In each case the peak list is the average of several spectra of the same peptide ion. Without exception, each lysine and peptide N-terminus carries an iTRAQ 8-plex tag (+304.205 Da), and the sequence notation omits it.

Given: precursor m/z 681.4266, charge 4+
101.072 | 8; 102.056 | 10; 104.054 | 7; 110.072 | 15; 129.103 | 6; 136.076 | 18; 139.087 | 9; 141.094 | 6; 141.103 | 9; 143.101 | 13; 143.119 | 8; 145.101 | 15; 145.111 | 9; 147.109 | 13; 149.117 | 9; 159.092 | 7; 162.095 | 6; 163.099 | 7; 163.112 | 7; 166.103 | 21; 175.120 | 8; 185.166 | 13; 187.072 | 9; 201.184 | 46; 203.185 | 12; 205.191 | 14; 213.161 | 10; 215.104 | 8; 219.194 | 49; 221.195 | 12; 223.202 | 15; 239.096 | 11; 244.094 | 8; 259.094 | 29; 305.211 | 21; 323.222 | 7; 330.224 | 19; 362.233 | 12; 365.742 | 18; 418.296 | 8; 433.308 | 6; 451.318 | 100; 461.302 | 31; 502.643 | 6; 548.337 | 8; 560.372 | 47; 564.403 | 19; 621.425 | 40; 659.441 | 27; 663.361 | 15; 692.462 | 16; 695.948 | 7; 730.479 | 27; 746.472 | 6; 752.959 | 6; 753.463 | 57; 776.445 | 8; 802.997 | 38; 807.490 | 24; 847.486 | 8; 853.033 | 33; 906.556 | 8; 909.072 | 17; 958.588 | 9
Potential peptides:
- GVVVAIDKDVVLVDAGLK, confident
Modified residues: only the fixed ones
Monoisotopic mass: 2721.6772 Da
Cleavages seen: 15 of 17
From protein: Small ribosomal subunit protein bS1 (rpsA, P0AG67)
Protein's organism: Escherichia coli
Order not shown by the fragments: I6-D7, V11-L12
Peaks accounted for: 185.166 (internal-VL-CO), 187.072 (internal-DA), 213.161 (internal-VL), 215.104 (internal-DV), 244.094 (internal-DAG), 305.211 (cleaved tag), 362.233 (b1), 433.308 (a2), 451.318 (y1), 461.302 (b2), 548.337 (internal-DK), 560.372 (b3), 564.403 (y2), 621.425 (y3), 659.441 (b4), 663.361 (internal-DKD), 692.462 (y4), 695.948 (b8++), 730.479 (b5), 746.472 (internal-KDVV), 753.463 (b9++), 776.445 (internal-IDKD), 802.997 (b10++), 807.490 (y5), 906.556 (y6), 909.072 (b12++), 958.588 (b7)

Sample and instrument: The sample was sourced from Escherichia coli. The data were collected using HCD fragmentation.